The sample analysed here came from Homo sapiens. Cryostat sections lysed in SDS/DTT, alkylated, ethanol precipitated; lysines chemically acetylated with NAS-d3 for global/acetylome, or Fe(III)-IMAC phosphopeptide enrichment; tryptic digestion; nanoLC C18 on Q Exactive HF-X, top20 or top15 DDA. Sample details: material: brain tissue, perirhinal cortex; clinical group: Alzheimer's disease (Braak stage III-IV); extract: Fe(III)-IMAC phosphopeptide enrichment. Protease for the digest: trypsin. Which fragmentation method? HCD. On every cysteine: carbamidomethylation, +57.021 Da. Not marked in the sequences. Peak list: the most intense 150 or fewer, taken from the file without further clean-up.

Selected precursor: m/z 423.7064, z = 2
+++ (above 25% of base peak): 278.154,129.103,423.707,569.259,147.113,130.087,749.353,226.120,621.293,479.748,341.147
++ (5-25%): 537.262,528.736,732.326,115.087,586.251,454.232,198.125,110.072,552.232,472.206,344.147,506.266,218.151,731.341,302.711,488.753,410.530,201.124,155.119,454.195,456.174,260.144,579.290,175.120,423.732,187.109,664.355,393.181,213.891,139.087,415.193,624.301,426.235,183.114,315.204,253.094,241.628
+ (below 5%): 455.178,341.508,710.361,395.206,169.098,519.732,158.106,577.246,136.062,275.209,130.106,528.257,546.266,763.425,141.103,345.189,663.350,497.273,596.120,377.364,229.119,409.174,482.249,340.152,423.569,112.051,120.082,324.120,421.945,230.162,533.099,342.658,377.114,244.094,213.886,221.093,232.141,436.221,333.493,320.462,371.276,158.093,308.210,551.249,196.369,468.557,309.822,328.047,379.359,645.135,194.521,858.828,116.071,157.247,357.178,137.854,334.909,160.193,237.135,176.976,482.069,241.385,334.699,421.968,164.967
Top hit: PQDLDMK - confident, 99%
Modifications: none; Precursor mass error: +3.5 ppm; Share of listed intensity explained: 60%; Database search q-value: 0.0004; Protein: Paralemmin-1 (PALM, O75781); Location: 371-377; Precursor neutral mass: 845.398 Da; Order taken from the database: none
Peak annotations: 129.103 = y1-H2O | 130.087 = y1-NH3 | 130.106 = y1-H2O isotope | 147.113 = y1 | 198.125 = a2 | 201.124 = int DL-CO | 226.120 = b2 | 229.119 = int DL | 244.094 = int QD | 260.144 = y2-H2O | 278.154 = y2 | 324.120 = b3-NH3 | 341.147 = b3 | 344.147 = int DLD | 357.178 = int QDL | 393.181 = y3 | 415.193 = p-NH3++ | 423.707 = p++ | 426.235 = a4 | 436.221 = b4-H2O | 454.232 = b4 | 472.206 = int QDLD | 506.266 = y4 | 551.249 = b5-H2O | 552.232 = b5-NH3 | 569.259 = b5 | 621.293 = y5 | 731.341 = y6-H2O | 732.326 = y6-NH3 | 749.353 = y6